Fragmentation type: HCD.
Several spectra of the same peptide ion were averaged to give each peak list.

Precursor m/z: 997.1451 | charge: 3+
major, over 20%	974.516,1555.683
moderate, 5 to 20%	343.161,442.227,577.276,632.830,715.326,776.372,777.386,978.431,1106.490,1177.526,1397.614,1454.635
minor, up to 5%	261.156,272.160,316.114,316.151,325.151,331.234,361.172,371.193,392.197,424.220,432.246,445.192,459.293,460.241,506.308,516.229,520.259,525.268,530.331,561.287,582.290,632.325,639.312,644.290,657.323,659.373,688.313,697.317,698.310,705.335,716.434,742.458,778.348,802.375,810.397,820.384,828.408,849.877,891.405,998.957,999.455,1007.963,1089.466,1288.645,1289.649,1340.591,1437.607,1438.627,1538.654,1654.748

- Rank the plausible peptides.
  1) LAFTAGTS(+56.03)VAATSTVTGGYAQSDAQGQMNK, very high, 99%

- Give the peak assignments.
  [(261.156, "y2"), (392.197, "y3"), (520.259, "y4"), (577.276, "y5"), (705.335, "y6"), (776.372, "y7"), (891.405, "y8"), (978.431, "y9"), (1106.490, "y10"), (1177.526, "y11"), (1340.591, "y12"), (1397.614, "y13"), (1454.635, "y14"), (1555.683, "y15"), (778.348, "y15²⁺"), (1654.748, "y16"), (1007.963, "y20²⁺"), (688.313, "y6-NH3"), (1089.466, "y10-NH3"), (1437.607, "y14-NH3"), (1538.654, "y15-NH3"), (998.957, "y20-H2O²⁺"), (999.455, "y20-NH3²⁺"), (361.172, "int. ATST"), (445.192, "int. QGQM"), (1438.627, "y14-NH3 13C")]

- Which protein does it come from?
  Outer membrane protein X (ompX, P0A917), residues 14 to 43.

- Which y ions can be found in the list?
  y2, y3, y4, y5, y6, y7, y8, y9, y10, y11, y12, y13, y14, y15, y16 and y20.